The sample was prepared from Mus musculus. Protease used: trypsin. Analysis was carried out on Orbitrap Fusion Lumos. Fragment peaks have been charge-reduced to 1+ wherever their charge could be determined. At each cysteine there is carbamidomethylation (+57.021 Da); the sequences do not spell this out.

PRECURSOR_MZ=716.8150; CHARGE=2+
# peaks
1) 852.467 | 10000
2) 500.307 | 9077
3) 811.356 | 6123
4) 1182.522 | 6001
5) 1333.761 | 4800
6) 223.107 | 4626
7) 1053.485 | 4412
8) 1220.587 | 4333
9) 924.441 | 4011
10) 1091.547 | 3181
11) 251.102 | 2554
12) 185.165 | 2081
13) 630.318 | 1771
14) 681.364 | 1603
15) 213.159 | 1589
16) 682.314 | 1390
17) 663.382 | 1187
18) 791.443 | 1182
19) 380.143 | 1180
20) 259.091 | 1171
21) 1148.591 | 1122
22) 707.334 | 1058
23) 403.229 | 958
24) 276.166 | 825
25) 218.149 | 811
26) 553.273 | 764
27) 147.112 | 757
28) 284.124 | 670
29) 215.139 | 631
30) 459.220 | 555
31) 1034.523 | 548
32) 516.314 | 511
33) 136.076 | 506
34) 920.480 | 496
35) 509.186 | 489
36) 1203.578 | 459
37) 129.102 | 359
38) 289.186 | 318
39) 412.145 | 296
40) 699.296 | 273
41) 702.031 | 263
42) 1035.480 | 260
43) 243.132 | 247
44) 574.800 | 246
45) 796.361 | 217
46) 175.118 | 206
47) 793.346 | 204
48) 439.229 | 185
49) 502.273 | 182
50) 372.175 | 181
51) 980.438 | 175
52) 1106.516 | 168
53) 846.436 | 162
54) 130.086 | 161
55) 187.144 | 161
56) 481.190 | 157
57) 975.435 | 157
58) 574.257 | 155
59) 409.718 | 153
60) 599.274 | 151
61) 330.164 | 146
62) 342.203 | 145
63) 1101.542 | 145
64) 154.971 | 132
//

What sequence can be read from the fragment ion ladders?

Precursor m/z 716.8150 at 2+ works out to 1431.615 Da neutral mass.

y series, read from the C-terminus, beginning at water plus a proton (19.018):
y1 175.118: +156.100 = R
y2 276.166: +101.048 = T
y3 439.229: +163.063 = Y
y4 553.273: +114.044 = N
y5 682.314: +129.041 = E
y6 811.356: +129.042 = E
y7 924.441: +113.085 = L/I
y8 1053.485: +129.044 = E
y9 1182.522: +129.037 = E
Step from the last y ion to MH+: 250.10 = a mass that would fit S + Y

b ions, from the N-terminus, starting at a proton (1.007):
b2 251.102: +250.095 = a mass that would fit S + Y
b3 380.143: +129.041 = E
b4 509.186: +129.043 = E

Result: {250.095}EELEENYTR, incomplete where a mass is shown. Read L as L or I.

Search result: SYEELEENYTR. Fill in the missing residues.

The gap of 250.095 is SY, calculated 250.095.
The peptide's calculated mass is 1431.615 Da.

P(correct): 99%
What each peak is:
136.076  Imm-Y
175.118  y1
223.107  a2
251.102  b2
276.166  y2
372.175  int EEL
380.143  b3
439.229  y3
481.190  a4
509.186  b4
553.273  y4
682.314  y5
793.346  y6-18
811.356  y6
924.441  y7
1035.480  y8-18
1053.485  y8
1182.522  y9